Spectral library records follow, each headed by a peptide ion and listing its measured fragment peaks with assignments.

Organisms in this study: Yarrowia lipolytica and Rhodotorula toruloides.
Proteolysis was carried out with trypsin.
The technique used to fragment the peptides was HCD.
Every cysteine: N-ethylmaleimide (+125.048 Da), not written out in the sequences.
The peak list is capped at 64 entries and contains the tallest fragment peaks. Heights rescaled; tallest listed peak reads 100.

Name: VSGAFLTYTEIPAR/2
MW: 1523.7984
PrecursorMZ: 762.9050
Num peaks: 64
110.071 8
120.080 21 imm(F)
136.075 8 imm(Y)
173.129 8
175.118 9 y1
178.316 9
201.122 7
219.148 9
226.118 19 b3-H2O
247.144 19
261.160 7 int(FL)
282.182 10 int(IPA)
287.173 9 a4
298.140 12
300.194 11
315.167 12 b4
316.150 9
330.182 6
343.210 35 y3
345.157 7
363.168 16 int(SGAF)
383.227 7
397.207 7
399.187 9
415.221 10
417.204 8
429.251 11
434.243 8 a5
447.262 15
455.755 8
456.301 7 y4
462.236 9 b5
463.222 14
471.764 9
472.265 12
476.252 11
498.259 8
516.271 17
545.280 13
562.292 9
575.323 8 b6
585.338 12 y5
596.826 7 y10-H2O^2
627.313 9
635.345 6
645.328 27
649.337 8
663.339 23
684.406 10
686.389 31 y6
726.381 7
734.420 10
744.396 22
813.450 7
849.452 60 y7
910.505 33
942.534 8
950.501 100 y8
1011.551 16
1063.587 63 y9
1083.587 6
1210.657 52 y10
1338.700 12 y12
1425.724 8 y13
Estimated confidence: 0.99

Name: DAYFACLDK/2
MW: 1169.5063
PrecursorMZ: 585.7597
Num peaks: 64
120.080 4 imm(F)
124.111 6
126.127 42
136.074 36 imm(Y)
159.075 15 a2
169.132 8
171.111 4
185.090 3
187.070 7 b2
187.106 6
197.127 14
199.106 9
217.080 7
223.179 74
234.107 3
251.174 42
262.139 3 y2
268.163 3
270.143 11
282.108 3
282.143 10
283.143 7
288.154 3
298.175 13
300.116 9
300.155 7
316.149 4
318.129 10
324.226 3
350.133 6 b3
352.221 51
353.180 5
371.191 5
381.211 6
389.201 5
397.170 6
399.223 8
409.243 3
414.197 4
415.180 52
417.191 4
425.274 3
432.207 33
435.259 11
451.178 8
453.269 32
468.209 13
469.226 4
478.228 3
486.252 40
492.727 5 y7^2
496.239 14
498.302 3
514.249 100
523.285 6
549.298 12
550.285 9
567.310 46
568.296 88
603.279 6 y4
674.316 25 y5
675.311 3
821.383 36 y6
984.447 21 y7
Estimated confidence: 0.99

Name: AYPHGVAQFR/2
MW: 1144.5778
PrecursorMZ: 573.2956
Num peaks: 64
110.071 5 imm(H)
115.050 4
129.102 2
136.075 8 imm(Y)
143.118 2
147.112 2
166.061 6
175.119 4 y1
178.317 3
207.113 14 a2
214.155 2
218.151 1
232.140 2
235.118 23 int(PH)
242.150 7
244.093 11
244.165 5
246.156 2
297.191 2
315.166 3
315.204 2
331.234 3
332.237 3
343.161 2
356.238 2
391.207 2 int(PHGV)
407.658 2
407.720 47 y7^2
412.712 62 b8^2
432.728 3
438.727 4
441.222 2 a4
447.168 2
447.241 48
448.727 2
450.248 2 y3
452.185 15
456.246 100 y8^2
469.222 4 b4
508.728 6
521.283 7 y4
528.779 1
537.241 3
537.776 5 y9^2
555.369 9
556.353 15
564.296 2 precursor-H2O^2
588.312 2
620.353 5 y5
640.268 2
657.298 3
673.388 2
674.389 4
677.373 55 y6
744.430 2
745.429 3
772.323 16
801.447 9
802.450 22
814.433 20 y7
901.516 5
903.363 27
911.485 31 y8
911.690 2
Estimated confidence: 0.99

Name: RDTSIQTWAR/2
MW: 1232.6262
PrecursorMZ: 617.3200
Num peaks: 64
115.086 1
130.064 3
154.322 4
154.338 4
157.107 5 y1-H2O
158.092 2 y1-NH3
159.091 11 imm(W)
159.112 4
175.118 24 y1
178.320 2
187.106 2
213.086 2
229.129 5 y2-NH3
246.155 1 y2
255.106 2 b2-NH3
272.134 11 b2
290.895 1
351.184 2 b6^2
401.705 2 b7^2
415.207 4 y3-NH3
432.233 2 y3
485.740 3 b8-H2O^2
521.261 2 b9-H2O^2
523.767 2
533.282 2 y4
545.307 2 a5
573.299 6 b5
586.315 1
586.794 4
587.797 5
595.307 25
599.797 3
602.314 3
608.316 19 precursor-H2O^2
608.807 100 precursor-NH3^2
608.921 3
636.318 1
661.338 4 y5
684.331 1 b6-NH3
701.359 9 b6
729.384 2
730.385 2
731.377 2
774.418 5 y6
784.390 3 b7-H2O
785.380 1 b7-NH3
802.404 14 b7
819.352 1
861.459 5 y7
930.456 3
944.482 3 y8-H2O
959.486 2
960.496 2
962.505 20 y8
962.704 2
971.451 2 b8-NH3
988.486 8 b8
1031.526 7 a9
1042.504 2 b9-NH3
1045.521 2
1046.520 4
1059.521 21 b9
1077.531 19 y9
1174.583 11
Estimated confidence: 0.99

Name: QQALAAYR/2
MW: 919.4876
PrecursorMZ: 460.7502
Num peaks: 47
128.081 4
129.065 6
136.075 1 imm(Y)
146.091 4
157.132 3 int(AL-CO)
158.091 2 y1-NH3
175.118 9 y1
185.127 2 int(AL)
195.076 1
211.118 6
212.102 4
222.086 1
223.070 1
239.113 9 b2-H2O
240.097 21 b2-NH3
257.123 3 b2
276.097 2
283.139 2
293.123 1
294.107 1
297.172 2 y5^2
302.115 1
310.150 3 b3-H2O
311.134 29 b3-NH3
321.155 3 y2-NH3
328.160 1 b3
338.181 6 y2
379.197 2
387.715 3
392.192 1 y3-NH3
396.223 4
409.218 20 y3
416.260 1
423.233 2 b4-H2O
424.218 6 b4-NH3
442.741 1
443.232 10
451.745 100 precursor-H2O^2
463.230 1 y4-NH3
480.255 48 y4
494.273 1 b5-H2O
495.256 2 b5-NH3
565.308 3 b6-H2O
593.340 23 y5
664.377 46 y6
775.405 2 y7-NH3
792.434 4 y7
Estimated confidence: 0.99